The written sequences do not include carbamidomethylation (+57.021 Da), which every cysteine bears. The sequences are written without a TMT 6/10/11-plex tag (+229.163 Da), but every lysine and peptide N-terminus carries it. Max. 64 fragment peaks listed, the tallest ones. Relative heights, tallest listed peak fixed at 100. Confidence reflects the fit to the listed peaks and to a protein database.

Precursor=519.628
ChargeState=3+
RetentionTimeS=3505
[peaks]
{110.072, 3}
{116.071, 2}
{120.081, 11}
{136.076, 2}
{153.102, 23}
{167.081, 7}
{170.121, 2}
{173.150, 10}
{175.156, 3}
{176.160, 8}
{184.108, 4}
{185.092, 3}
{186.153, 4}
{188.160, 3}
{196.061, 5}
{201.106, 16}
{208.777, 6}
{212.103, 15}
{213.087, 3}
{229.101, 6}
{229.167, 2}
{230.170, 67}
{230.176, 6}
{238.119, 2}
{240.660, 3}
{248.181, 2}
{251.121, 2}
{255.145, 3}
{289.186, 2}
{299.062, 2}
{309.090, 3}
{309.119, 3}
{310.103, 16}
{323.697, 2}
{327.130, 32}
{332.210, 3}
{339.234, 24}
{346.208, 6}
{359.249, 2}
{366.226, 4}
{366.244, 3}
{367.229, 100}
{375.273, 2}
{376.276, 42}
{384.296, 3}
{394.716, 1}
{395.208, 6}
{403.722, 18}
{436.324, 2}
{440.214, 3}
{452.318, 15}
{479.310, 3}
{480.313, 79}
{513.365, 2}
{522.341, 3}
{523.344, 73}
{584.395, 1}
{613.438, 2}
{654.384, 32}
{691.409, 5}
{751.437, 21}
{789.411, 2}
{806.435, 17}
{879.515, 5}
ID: HLPNDPMFK
Assignment confidence: 99%
Calculated mass: 1555.8587 Da | Matched intensity: 81% | Source protein: Citrate synthase, mitochondrial (CS, O75390) | Protein positions: 367-375 | Measured neutral mass: 1555.862 Da
Fragment annotation: 376.28 (y1), 523.34 (y2), 654.38 (y3), 751.44 (y4), 367.23 (b1), 480.31 (b2), 240.66 (b2 2+), 289.19 (b3 2+), 691.41 (b4), 346.21 (b4 2+), 806.44 (b5), 403.72 (b5 2+), 359.25 (y1-NH3), 789.41 (b5-NH3), 394.72 (b5-H2O 2+), 395.21 (b5-NH3 2+), 339.23 (a1), 452.32 (a2), 184.11 (PN-CO internal), 185.09 (DP-CO internal), 201.11 (PM-CO internal), 212.10 (PN internal), 213.09 (DP internal), 229.10 (PM internal), 327.13 (PND internal), 440.21 (LPND internal), 110.07 (imm. H), 120.08 (imm. F), 230.17 (tag ion)

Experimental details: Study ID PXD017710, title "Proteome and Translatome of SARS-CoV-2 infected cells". Biological source: Homo sapiens. Sample details: run type: fraction series; material: cells; fraction: 5. Proteins were subjected to digestion with trypsin. Which instrument and fragmentation? Q Exactive HF and HCD.